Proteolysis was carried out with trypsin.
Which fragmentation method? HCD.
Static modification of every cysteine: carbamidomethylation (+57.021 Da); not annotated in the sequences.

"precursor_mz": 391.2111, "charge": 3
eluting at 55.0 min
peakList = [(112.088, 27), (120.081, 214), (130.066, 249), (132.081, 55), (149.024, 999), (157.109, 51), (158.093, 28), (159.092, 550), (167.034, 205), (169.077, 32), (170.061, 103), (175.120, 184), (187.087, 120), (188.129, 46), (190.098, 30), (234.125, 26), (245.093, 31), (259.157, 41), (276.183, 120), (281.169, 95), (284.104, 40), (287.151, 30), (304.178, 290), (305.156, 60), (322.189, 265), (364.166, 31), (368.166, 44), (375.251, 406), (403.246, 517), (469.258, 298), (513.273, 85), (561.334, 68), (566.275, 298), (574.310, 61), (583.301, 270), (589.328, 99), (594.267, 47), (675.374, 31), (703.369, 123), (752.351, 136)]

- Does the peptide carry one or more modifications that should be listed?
  Negative.

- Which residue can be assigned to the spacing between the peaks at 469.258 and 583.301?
  The spacing comes out at 114.043. That corresponds to asparagine (N), residue mass 114.043.

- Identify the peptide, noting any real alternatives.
  RFVWNFFR
Match probability: 99%

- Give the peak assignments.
  159.09 is imm. W, 403.25 is b3, 375.25 is a3, 566.28 is y4-NH3, 469.26 is y3, 304.18 is b2, 583.30 is y4, 322.19 is y2, 120.08 is imm. F, 175.12 is y1, 752.35 is y5-NH3, 703.37 is b5, 276.18 is a2, 589.33 is b4, 561.33 is a4, 157.11 is y1-H2O, 675.37 is a5, 287.15 is b2-NH3, 158.09 is y1-NH3, 112.09 is imm. R-NH3

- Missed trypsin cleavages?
  The sequence shows 1: after R1.